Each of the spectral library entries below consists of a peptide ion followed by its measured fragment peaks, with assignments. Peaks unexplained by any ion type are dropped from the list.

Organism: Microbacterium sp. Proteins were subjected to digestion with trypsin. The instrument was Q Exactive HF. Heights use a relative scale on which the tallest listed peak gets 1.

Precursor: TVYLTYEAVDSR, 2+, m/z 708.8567
- 136.076	0.60 <Imm-Y>
- 158.093	0.02 <y(1)-NH3>
- 173.129	1.00 <a(2)>
- 175.119	0.11 <y(1)>
- 201.124	0.56 <b(2)>
- 215.140	0.03 <internal LT>
- 249.159	0.25 <internal YL-CO>
- 262.151	0.48 <y(2)>
- 277.155	0.11 <internal YL>
- 346.177	0.03 <b(3)-H2O>
- 360.192	0.05 <internal YLT-H2O>
- 364.189	0.17 <b(3)>
- 377.180	0.03 <y(3)>
- 378.205	0.03 <internal YLT>
- 476.242	0.03 <y(4)>
- 547.283	0.14 <y(5)>
- 676.324	0.14 <y(6)>
- 839.390	0.30 <y(7)>
- 940.438	0.57 <y(8)>
- 1053.521	0.22 <y(9)>
- 1216.591	0.35 <y(10)>
Confidence: near certain, 99%

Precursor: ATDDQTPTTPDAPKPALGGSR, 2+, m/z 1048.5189
- 173.093	0.04 <b(2)>
- 175.120	0.04 <y(1)>
- 212.102	0.03 <internal QT-H2O>
- 213.086	0.02 <internal PD>
- 226.155	0.04 <internal PK>
- 230.113	0.03 <internal QT>
- 231.060	0.03 <internal DD>
- 244.093	0.04 <internal DQ>
- 282.145	0.07 <internal TPT-H2O>
- 288.118	0.02 <b(3)>
- 300.154	0.03 <internal TPT>
- 319.174	0.03 <y(3)>
- 332.107	0.04 <internal TDD>
- 345.141	0.03 <internal DQT>
- 359.120	0.04 <internal DDQ>
- 376.194	0.13 <y(4)>
- 403.145	0.06 <b(4)>
- 460.168	0.08 <internal TDDQ>
- 489.280	0.05 <y(5)>
- 509.272	0.03 <internal PDAPK>
- 512.237	0.08 <internal PTTPD>
- 513.193	0.05 <b(5)-H2O>
- 514.179	0.02 <b(5)-NH3>
- 531.206	0.08 <b(5)>
- 614.242	0.18 <b(6)-H2O>
- 615.229	0.07 <b(6)-NH3>
- 632.253	0.24 <b(6)>
- 657.368	0.39 <y(7)>
- 732.895	0.17 <y(15)^2>
- 783.416	0.04 <y(16)^2>
- 812.342	0.03 <b(8)-H2O>
- 838.933	0.03 <y(17)-NH3^2>
- 847.456	0.03 <y(17)^2>
- 882.517	0.29 <y(9)>
- 904.961	0.02 <y(18)^2>
- 913.390	0.11 <b(9)-H2O>
- 931.409	0.07 <b(9)>
- 953.555	0.61 <y(10)>
- 1039.509	0.06 <precursor-H2O^2>
- 1068.580	0.04 <y(11)>
- 1143.477	0.04 <b(11)>
- 1147.623	0.02 <y(12)-H2O>
- 1148.619	0.03 <y(12)-H2O M+1>
- 1165.634	0.89 <y(12)>
- 1196.504	0.02 <b(12)-H2O>
- 1266.681	0.11 <y(13)>
- 1367.728	0.07 <y(14)>
- 1446.773	0.05 <y(15)-H2O>
- 1447.759	0.03 <y(15)-NH3>
- 1464.784	1.00 <y(15)>
- 1565.836	0.10 <y(16)>
Confidence: near certain, 99%